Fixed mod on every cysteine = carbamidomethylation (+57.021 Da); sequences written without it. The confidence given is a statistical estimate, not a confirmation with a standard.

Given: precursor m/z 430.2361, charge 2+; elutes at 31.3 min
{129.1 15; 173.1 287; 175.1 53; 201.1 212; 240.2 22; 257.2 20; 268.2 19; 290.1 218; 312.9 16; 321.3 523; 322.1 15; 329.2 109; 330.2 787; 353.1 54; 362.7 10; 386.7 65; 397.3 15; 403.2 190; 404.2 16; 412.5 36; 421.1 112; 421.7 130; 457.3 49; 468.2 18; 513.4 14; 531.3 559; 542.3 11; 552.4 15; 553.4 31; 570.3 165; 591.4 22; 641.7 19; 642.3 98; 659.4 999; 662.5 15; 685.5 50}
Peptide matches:
* SLQQIDR (confidence 0.99)
Modifications: none; Share of listed intensity explained: 91%; Cleavages seen: 6 of 6; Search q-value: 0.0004; Protein: 5-methyltetrahydropteroyltriglutamate--homocysteine methyltransferase (metE, A6QE38); Neutral mass: 858.458 Da
Matched peaks:
  175.1 y1 +R
  290.1 y2 +D
  403.2 y3 +I
  531.3 y4 +Q
  659.4 y5 +Q
  330.2 y5(2+)
  386.7 y6(2+) +L
  201.1 b2 +SL
  329.2 b3 +Q
  457.3 b4 +Q
  570.3 b5 +I
  685.5 b6 +D
  257.2 y4-18(2+)
  642.3 y5-17
  321.3 y5-18(2+)
  553.4 b5-17
  173.1 a2
  421.1 precursor-18(2+)
  404.2 y3 isotope

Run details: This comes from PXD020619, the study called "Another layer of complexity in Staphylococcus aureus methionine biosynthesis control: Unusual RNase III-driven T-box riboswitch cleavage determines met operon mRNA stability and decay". The sample under study is from Staphylococcus aureus subsp. aureus str. Newman. Enzyme: trypsin. Fragmentation mode: CID. Fragment m/z values are accurate only to about 0.5.